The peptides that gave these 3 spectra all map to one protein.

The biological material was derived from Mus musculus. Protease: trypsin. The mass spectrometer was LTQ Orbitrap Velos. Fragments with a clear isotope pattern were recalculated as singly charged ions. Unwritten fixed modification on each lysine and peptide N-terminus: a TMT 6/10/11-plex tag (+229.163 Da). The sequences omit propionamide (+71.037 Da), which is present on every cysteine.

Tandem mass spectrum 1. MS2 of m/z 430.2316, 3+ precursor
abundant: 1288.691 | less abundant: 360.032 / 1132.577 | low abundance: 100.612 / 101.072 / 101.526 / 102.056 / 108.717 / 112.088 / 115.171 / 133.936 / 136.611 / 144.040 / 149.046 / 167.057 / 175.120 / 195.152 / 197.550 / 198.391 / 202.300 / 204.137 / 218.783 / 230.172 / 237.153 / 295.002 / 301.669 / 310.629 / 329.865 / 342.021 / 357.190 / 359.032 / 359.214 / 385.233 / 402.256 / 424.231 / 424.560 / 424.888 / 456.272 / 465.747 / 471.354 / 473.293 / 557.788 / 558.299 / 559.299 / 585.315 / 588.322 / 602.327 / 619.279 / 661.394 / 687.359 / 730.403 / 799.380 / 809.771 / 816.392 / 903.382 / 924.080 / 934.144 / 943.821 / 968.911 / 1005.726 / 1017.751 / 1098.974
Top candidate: EAEQEAARR (0.99)
Labelled peaks: [(101.072, "immonium Q"), (102.056, "immonium E"), (112.088, "immonium R-NH3"), (175.120, "y1"), (230.172, "whole tag"), (237.153, "y4++"), (301.669, "y5++"), (357.190, "y6-NH3++"), (359.214, "b1"), (385.233, "y3-NH3"), (402.256, "y3"), (424.231, "precursor-H2O+++"), (424.560, "precursor-NH3+++"), (456.272, "y4-NH3"), (465.747, "y8++"), (473.293, "y4"), (557.788, "b8++"), (559.299, "b3"), (585.315, "y5-NH3"), (602.327, "y5"), (687.359, "b4"), (730.403, "y6"), (799.380, "b5-NH3"), (816.392, "b5"), (1288.691, "precursor")]

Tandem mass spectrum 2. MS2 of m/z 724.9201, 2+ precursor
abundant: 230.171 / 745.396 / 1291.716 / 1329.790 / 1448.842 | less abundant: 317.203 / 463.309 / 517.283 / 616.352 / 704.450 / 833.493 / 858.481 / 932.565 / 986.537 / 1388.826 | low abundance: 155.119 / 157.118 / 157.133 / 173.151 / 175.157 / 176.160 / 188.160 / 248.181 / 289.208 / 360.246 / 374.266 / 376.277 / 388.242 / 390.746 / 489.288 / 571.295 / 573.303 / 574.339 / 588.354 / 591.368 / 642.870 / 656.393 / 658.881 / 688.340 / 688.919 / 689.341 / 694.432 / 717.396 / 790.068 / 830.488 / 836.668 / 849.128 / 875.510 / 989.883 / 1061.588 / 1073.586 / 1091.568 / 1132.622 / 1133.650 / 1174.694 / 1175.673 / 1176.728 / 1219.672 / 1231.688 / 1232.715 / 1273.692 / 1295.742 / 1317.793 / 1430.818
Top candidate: SAEVELQSK (0.99)
Labelled peaks: [(230.171, "whole tag"), (289.208, "a1"), (317.203, "b1"), (360.246, "a2"), (376.277, "y1"), (388.242, "b2"), (463.309, "y2"), (489.288, "a3"), (517.283, "b3"), (574.339, "y3-NH3"), (588.354, "a4"), (591.368, "y3"), (616.352, "b4"), (704.450, "y4"), (717.396, "a5"), (745.396, "b5"), (830.488, "a6"), (833.493, "y5"), (858.481, "b6"), (932.565, "y6"), (986.537, "b7"), (1448.842, "precursor")]

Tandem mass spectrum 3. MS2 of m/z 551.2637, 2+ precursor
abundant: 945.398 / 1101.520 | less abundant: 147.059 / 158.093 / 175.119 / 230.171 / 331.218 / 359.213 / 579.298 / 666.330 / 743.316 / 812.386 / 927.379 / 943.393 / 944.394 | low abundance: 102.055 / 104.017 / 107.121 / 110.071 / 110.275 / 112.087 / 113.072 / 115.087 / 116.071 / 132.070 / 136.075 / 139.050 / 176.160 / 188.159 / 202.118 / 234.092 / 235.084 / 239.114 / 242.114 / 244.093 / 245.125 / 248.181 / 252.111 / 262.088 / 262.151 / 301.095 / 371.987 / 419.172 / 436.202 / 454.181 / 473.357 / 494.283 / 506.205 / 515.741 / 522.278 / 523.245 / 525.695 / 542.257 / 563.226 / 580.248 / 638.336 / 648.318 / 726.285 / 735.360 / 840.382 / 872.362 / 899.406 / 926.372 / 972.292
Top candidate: EYGSCSR (0.99)
Labelled peaks: [(102.055, "immonium E"), (112.087, "immonium R-NH3"), (136.075, "immonium Y"), (158.093, "y1-NH3"), (175.119, "y1"), (230.171, "whole tag"), (245.125, "y2-NH3"), (262.151, "y2"), (331.218, "a1"), (359.213, "b1"), (419.172, "y3-NH3"), (436.202, "y3"), (494.283, "a2"), (506.205, "y4-NH3"), (522.278, "b2"), (542.257, "precursor-H2O++"), (563.226, "y5-NH3"), (579.298, "b3"), (580.248, "y5"), (638.336, "a4"), (648.318, "b4-H2O"), (666.330, "b4"), (726.285, "y6-NH3"), (743.316, "y6"), (812.386, "a5"), (840.382, "b5"), (1101.520, "precursor")]

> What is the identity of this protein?
Plectin (Plec, Q9QXS1).